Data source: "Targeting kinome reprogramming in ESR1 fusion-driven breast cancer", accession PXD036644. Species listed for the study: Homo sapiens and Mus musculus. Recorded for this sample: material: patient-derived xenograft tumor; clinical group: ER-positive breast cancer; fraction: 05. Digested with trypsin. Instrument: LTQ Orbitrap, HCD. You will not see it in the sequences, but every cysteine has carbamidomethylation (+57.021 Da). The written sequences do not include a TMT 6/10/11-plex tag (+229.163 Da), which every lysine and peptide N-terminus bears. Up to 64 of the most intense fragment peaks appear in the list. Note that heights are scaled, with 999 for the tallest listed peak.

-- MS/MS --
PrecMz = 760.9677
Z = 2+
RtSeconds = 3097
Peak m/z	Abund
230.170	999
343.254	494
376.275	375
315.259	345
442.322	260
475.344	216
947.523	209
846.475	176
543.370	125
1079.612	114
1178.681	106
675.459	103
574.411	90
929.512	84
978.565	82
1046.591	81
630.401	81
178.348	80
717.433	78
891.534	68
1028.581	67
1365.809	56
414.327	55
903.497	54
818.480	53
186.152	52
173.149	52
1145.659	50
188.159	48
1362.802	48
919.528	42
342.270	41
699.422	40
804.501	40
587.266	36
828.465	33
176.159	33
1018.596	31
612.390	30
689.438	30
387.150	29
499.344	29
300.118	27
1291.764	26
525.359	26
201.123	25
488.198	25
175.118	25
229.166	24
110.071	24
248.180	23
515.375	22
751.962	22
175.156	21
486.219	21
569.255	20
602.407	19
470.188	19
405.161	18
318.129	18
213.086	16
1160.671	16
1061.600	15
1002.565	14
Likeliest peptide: IVTSSETVVK (99%)
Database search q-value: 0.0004
Observed mass: 1519.921 Da
Residues whose order the peaks leave open: none
Fragment annotation: 376.275 y1, 475.344 y2, 574.411 y3, 675.459 y4, 804.501 y5, 891.534 y6, 978.565 y7, 1079.612 y8, 1178.681 y9, 343.254 b1, 442.322 b2, 543.370 b3, 630.401 b4, 717.433 b5, 846.475 b6, 947.523 b7, 1046.591 b8, 1145.659 b9, 1061.600 y8-H2O, 1160.671 y9-H2O, 525.359 b3-H2O, 612.390 b4-H2O, 699.422 b5-H2O, 828.465 b6-H2O, 929.512 b7-H2O, 1028.581 b8-H2O, 315.259 a1, 414.327 a2, 515.375 a3, 602.407 a4, 689.438 a5, 818.480 a6, 919.528 a7, 1018.596 a8, 751.962 precursor-H2O++, 201.123 internal-VT, 300.118 internal-SET-H2O, 318.129 internal-SET, 405.161 internal-TSSE, 230.170 whole tag